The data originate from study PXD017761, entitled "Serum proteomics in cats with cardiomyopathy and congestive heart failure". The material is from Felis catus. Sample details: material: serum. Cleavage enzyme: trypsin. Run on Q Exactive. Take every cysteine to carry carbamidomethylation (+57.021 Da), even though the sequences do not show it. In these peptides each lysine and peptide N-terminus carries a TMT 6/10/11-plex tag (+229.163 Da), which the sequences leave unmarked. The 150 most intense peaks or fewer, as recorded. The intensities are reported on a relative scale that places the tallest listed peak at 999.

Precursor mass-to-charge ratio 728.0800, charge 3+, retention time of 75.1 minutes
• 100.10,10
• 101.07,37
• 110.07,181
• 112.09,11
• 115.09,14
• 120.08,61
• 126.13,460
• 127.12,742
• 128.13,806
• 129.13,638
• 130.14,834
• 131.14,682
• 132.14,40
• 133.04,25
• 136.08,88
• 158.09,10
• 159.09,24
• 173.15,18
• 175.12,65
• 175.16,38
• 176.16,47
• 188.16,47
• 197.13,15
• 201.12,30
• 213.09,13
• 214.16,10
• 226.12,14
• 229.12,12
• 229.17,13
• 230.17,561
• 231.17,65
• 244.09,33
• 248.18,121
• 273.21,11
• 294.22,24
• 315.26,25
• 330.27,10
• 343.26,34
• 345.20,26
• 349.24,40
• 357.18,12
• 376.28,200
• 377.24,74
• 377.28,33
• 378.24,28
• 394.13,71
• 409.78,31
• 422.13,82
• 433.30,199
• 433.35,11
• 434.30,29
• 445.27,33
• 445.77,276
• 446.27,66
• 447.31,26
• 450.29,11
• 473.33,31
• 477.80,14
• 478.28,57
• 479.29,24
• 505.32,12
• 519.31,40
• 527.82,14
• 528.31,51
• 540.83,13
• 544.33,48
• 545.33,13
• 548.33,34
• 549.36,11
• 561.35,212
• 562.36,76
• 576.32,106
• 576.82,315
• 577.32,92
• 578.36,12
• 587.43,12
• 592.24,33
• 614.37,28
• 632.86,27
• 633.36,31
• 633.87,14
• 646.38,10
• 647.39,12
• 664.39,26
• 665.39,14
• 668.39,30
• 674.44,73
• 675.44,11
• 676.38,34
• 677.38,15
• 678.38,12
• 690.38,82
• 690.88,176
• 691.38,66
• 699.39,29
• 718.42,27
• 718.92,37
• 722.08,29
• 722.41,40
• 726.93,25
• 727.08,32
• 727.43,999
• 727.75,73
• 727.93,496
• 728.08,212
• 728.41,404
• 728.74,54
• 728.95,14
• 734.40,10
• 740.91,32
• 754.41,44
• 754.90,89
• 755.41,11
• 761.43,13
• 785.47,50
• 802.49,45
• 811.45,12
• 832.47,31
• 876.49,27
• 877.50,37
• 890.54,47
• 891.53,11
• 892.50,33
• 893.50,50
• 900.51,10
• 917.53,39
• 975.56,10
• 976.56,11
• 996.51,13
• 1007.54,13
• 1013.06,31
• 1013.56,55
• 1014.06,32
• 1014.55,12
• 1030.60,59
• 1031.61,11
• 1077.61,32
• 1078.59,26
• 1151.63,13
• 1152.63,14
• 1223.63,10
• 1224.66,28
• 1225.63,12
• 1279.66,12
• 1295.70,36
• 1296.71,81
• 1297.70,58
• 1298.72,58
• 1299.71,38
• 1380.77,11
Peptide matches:
* KTSDFN(deam)LDQLQGK	firm
PTMs: deamidation on N6
Chemical formula: C88[13C]12H163N20[15N]3O30
Intensity explained: 63%
Cleavages seen: 10 of 12
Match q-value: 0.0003
From protein: Serotransferrin (TF, A0ABI7XZV6)
Protein positions: 122-134
Measured neutral mass: 2181.218 Da
Order not fixed by the main ion series: T2-D4
Explained peaks: 376.28 -> y1, 433.30 -> y2, 561.35 -> y3, 674.44 -> y4, 802.49 -> y5, 917.53 -> y6, 1030.60 -> y7, 587.43 -> b1, 294.22 -> b1^2, 890.54 -> b4, 445.77 -> b4^2, 519.31 -> b5^2, 1152.63 -> b6, 576.82 -> b6^2, 633.36 -> b7^2, 690.88 -> b8^2, 754.90 -> b9^2, 811.45 -> b10^2, 544.33 -> y3-17, 785.47 -> y5-17, 900.51 -> y6-17, 722.08 -> parent-18^3, 728.08 -> parent^3, 357.18 -> int LDQ, 101.07 -> imm Q, 120.08 -> imm F, 230.17 -> intact tag, 126.13 -> reporter, 127.12 -> reporter, 128.13 -> reporter, 129.13 -> reporter, 130.14 -> reporter, 131.14 -> reporter, 132.14 -> reporter iso1, 231.17 -> intact tag iso1, 377.28 -> y1 iso1, 434.30 -> y2 iso1, 446.27 -> b4^2 iso1, 545.33 -> y3-17 iso1, 562.36 -> y3 iso1, 577.32 -> b6^2 iso1, 675.44 -> y4 iso1, 691.38 -> b8^2 iso1, 728.41 -> parent^3 iso1, 755.41 -> b9^2 iso1, 891.53 -> b4 iso1